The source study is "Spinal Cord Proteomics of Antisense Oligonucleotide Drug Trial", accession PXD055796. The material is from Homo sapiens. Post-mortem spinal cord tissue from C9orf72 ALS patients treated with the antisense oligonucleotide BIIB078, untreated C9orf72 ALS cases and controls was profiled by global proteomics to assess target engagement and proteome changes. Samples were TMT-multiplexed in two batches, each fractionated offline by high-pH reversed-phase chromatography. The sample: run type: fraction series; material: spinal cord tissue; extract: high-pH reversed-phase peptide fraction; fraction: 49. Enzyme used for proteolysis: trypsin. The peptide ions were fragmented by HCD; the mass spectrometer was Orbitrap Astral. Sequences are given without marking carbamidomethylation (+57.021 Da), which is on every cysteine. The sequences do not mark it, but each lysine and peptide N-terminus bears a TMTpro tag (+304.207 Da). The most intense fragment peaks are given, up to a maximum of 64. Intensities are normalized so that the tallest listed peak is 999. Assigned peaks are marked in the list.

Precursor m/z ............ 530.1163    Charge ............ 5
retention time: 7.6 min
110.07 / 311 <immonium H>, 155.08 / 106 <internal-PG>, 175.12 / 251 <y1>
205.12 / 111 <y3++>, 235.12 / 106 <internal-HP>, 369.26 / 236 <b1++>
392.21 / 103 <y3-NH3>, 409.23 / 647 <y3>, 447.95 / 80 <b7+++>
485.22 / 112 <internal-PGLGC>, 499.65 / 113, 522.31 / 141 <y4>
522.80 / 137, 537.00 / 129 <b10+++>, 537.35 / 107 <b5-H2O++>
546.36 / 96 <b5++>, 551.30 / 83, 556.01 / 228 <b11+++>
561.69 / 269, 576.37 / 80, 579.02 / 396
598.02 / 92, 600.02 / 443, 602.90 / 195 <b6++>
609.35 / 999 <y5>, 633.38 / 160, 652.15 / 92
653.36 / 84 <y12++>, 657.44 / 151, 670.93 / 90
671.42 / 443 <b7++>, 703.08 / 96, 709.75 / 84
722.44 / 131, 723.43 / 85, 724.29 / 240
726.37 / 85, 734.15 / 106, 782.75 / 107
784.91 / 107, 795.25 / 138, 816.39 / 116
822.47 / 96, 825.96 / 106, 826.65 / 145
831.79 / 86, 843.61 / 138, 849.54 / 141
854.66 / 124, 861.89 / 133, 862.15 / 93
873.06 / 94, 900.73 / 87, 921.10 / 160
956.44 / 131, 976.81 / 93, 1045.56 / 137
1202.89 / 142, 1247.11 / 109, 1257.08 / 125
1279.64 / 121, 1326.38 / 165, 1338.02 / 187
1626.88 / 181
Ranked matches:
  KPIGSLHPGLGCVLSLPHR 99%
Monoisotopic mass: 2645.5449 Da; Error: +0.1 ppm; Species: Homo sapiens; Residues whose order the peaks leave open: P2-S5, P8-L10, C12-L14, P17-H18